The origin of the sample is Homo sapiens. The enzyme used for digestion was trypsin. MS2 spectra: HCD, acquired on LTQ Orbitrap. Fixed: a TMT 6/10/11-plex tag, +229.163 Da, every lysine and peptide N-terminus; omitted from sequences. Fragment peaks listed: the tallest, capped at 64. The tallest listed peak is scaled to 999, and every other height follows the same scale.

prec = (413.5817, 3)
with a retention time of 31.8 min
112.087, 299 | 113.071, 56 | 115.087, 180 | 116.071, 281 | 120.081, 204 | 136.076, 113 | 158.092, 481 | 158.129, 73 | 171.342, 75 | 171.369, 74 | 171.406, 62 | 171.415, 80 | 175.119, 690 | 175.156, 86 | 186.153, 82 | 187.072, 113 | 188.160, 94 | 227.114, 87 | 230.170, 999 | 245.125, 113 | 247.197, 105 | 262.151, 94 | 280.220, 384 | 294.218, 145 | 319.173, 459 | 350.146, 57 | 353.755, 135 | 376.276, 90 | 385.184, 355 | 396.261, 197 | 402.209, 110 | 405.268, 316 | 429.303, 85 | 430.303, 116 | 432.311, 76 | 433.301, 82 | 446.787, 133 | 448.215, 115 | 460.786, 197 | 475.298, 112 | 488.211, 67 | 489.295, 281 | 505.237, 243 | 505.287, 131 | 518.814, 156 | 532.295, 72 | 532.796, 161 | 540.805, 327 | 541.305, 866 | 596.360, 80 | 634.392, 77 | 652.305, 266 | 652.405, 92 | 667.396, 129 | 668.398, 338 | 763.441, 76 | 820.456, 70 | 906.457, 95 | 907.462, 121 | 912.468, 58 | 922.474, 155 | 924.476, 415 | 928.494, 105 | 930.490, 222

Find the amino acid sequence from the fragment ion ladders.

Converting the precursor at m/z 413.5817 (3+) to neutral mass gives 1237.723 Da.

With water plus a proton (19.018) as the starting point, the y ladder from the C-terminus reads:
y1 175.119: +156.101 = R
y2 262.151: +87.032 = S
y3 319.173: +57.022 = G
y4 448.215: +129.042 = perhaps E
y5 505.237: +57.022 = G
y6 652.305: +147.068 = F
The whole peptide (MH+) lies 586.43 above the last y ion, matching K(+229.16) with the terminal +229.16

Together the steps give KFG<gap 129.042>GSR, with each open stretch written as its mass.

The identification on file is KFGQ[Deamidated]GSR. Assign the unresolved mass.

Q[Deamidated] weighs 129.043, for the gap of 129.042.
Peptide mass: 1237.718 Da (calculated).

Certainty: very strong
What each peak is: 112.087 immonium R-NH3, 120.081 immonium F, 158.092 y1-NH3+, 175.119 y1+, 230.170 whole tag, 245.125 y2-NH3+, 262.151 y2+, 294.218 b1++, 319.173 y3+, 396.261 b3++, 448.215 y4+, 460.786 b4++, 488.211 y5-NH3+, 489.295 b5++, 505.237 y5+, 652.305 y6+